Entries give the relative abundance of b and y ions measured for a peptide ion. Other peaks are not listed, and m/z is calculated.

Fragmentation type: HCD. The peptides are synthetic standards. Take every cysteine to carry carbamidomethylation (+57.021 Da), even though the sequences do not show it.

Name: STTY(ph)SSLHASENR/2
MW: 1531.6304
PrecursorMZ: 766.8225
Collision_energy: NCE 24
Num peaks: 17
175.1190 60 y1
189.0870 40 b2
289.1619 460 y2
418.2045 60 y3
505.2365 330 y4
533.1643 60 b4
576.2736 579 y5
622.2588 220 y10++
672.7827 669 y11++
713.3325 999 y6
723.3065 50 y12++
826.4166 190 y7
913.4486 230 y8
957.3713 350 b8
1000.4807 370 y9
1028.4084 300 b9
1244.4830 330 b11

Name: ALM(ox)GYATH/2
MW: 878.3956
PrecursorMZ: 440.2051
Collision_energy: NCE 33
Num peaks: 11
156.0768 999 y1
185.1284 290 b2
257.1244 490 y2
328.1616 300 y3
332.1638 30 b3
348.1445 60 y6++
404.6866 40 y7++
491.2249 120 y4
548.2463 420 y5
695.2817 330 y6
808.3658 10 y7

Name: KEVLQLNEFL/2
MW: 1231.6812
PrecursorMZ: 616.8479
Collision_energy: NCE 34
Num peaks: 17
132.1019 999 y1
258.1448 150 b2
279.1703 929 y2
299.6816 90 b5++
356.2236 40 b6++
357.2133 270 b3
408.2129 40 y3
413.2451 50 b7++
470.2973 370 b4
477.7664 380 b8++
522.2559 30 y4
598.3559 549 b5
635.3399 20 y5
711.4399 440 b6
825.4828 310 b7
954.5255 959 b8
1101.5939 200 b9

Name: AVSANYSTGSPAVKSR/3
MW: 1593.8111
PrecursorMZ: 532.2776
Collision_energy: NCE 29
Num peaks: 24
171.1128 220 b2
175.1190 20 y1
258.1448 50 b3
262.1510 30 y2
329.2057 60 y6++
372.7218 20 y7++
390.2459 40 y3
401.2325 30 y8++
443.2249 10 b5
451.7563 80 y9++
489.3144 20 y4
495.2724 270 y10++
560.3515 20 y5
576.8040 190 y11++
633.8255 260 y12++
657.4042 150 y6
669.3441 150 y13++
712.8600 999 y14++
744.4363 40 y7
762.3943 30 y15++
801.4577 120 y8
902.5054 110 y9
989.5374 160 y10
1152.6007 20 y11

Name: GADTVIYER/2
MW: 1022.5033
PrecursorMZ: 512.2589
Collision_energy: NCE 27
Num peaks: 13
129.0659 150 b2
175.1190 50 y1
244.0928 110 b3
304.1616 50 y2
340.1923 10 y5++
345.1405 150 b4
444.2089 90 b5
467.2249 320 y3
557.2930 20 b6
580.3090 999 y4
679.3774 340 y5
780.4250 170 y6
895.4520 190 y7

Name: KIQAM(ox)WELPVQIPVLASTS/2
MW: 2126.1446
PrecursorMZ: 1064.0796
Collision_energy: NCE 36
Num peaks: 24
207.0975 123 y2
242.1863 25 b2
294.1296 136 y3
365.1667 37 y4
370.2449 86 b3
441.2820 86 b4
478.2508 222 y5
557.2917 234 b9++
588.3174 136 b5
606.8259 99 b10++
670.8552 259 b11++
674.3719 888 y7
727.3972 210 b12++
774.3967 99 b6
775.9236 49 b13++
787.4560 86 y8
825.4578 25 b14++
903.4393 271 b7
1016.5234 999 b8
1111.6357 37 y11
1113.5762 25 b9
1212.6445 185 b10
1340.7031 185 b11
1453.7872 173 b12

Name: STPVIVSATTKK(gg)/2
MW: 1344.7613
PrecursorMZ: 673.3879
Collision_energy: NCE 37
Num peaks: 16
189.0870 110 b2
261.1557 340 y1
286.1397 100 b3
385.2082 270 b4
389.2507 759 y2
481.2875 10 y8++
490.2984 509 y3
498.2922 60 b5
579.3481 60 y10++
591.3461 390 y4
662.3832 330 y5
749.4152 999 y6
848.4836 849 y7
961.5677 639 y8
1060.6361 120 y9
1157.6888 90 y10

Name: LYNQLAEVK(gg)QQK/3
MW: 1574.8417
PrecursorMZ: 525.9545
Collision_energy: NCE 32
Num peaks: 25
147.1128 180 y1
275.1714 90 y2
277.1547 260 b2
323.1876 30 y4++
372.7218 80 y5++
391.1976 90 b3
403.2299 250 y3
437.2431 20 y6++
472.7616 70 y7++
519.2562 390 b4
529.3036 60 y8++
587.3168 30 b9++
593.3329 140 y9++
632.3402 150 b5
645.3679 739 y4
650.3544 140 y10++
651.3461 30 b10++
703.3774 90 b6
731.8860 120 y11++
744.4363 529 y5
832.4199 60 b7
873.4789 639 y6
944.5160 999 y7
1057.6000 500 y8
1185.6586 50 y9